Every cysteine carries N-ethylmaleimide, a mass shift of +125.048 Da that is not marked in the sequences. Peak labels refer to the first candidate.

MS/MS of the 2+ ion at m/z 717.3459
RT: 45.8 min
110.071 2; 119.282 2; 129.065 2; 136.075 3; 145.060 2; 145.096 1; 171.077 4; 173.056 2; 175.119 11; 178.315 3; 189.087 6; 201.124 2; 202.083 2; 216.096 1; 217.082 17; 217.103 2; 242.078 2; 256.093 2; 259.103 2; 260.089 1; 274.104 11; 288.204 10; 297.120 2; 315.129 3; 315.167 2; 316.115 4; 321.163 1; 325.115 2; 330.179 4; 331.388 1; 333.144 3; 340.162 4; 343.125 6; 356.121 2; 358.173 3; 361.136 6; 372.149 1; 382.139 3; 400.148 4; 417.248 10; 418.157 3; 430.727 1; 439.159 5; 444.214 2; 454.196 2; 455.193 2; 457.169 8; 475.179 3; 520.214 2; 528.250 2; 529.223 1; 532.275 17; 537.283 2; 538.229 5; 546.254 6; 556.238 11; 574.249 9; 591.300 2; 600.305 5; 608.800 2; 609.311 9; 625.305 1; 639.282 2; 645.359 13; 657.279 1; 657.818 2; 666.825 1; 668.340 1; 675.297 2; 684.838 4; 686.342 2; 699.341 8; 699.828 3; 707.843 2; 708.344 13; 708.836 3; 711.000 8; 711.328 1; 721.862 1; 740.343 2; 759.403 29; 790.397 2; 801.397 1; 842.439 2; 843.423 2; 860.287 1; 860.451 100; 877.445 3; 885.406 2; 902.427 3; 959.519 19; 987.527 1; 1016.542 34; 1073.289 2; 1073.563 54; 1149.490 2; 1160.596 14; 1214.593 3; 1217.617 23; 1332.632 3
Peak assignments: y1 +R 175.119, y2 +I 288.204, y3 +E 417.248, y4 +D 532.275, y5 +L 645.359, y6 +N 759.403, y7 +T 860.451, y7^2 430.727, y8 +V 959.519, y9 +G 1016.542, y10 +G 1073.563, y10^2 537.283, y11 +S 1160.596, y12 +G 1217.617, y12^2 609.311, y13 +D 1332.632, y13^2 666.825, b2 +TD 217.082, b3 +G 274.104, b4 +S 361.136, b5 +G 418.157, b6 +G 475.179, b7 +V 574.249, b8 +T 675.297, b10 +NL 902.427, y7-18 842.439, y7-17 843.423, y12-18^2 600.305, y13-18^2 657.818, b3-18 256.093, b4-18 343.125, b5-18 400.148, b6-18 457.169, b7-18 556.238, b10-17 885.406, a2 189.087, a4 333.144, a7 546.254, precursor-18^2 708.344, precursor-17^2 708.836, int(GS) 145.060, int(DG) 173.056, int(VT) 201.124, int(GSG) 202.083, int(TN) 216.096, int(DGS-18) 242.078, int(GSGG) 259.103, int(DGS) 260.089, int(VTN) 315.167
Candidate sequences:
1. TDGSGGVTNLDEIR - firm
Modifications: none
Molecular formula: C57H96N18O25
Theoretical neutral mass: 1432.6794 Da
Explained intensity: 80%
Backbone bonds with an ion: 13 of 13
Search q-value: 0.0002
Measured neutral mass: 1432.677 Da
Residues the ladder does not order: none

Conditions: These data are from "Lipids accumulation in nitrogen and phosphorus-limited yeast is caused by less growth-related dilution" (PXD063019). Species listed for the study: Yarrowia lipolytica and Rhodotorula toruloides. Sample details: strain: IFO0880; material: cells; method: label-free data-dependent acquisition, Orbitrap Fusion Lumos. Cleavage enzyme: trypsin. Fragmentation was done with HCD.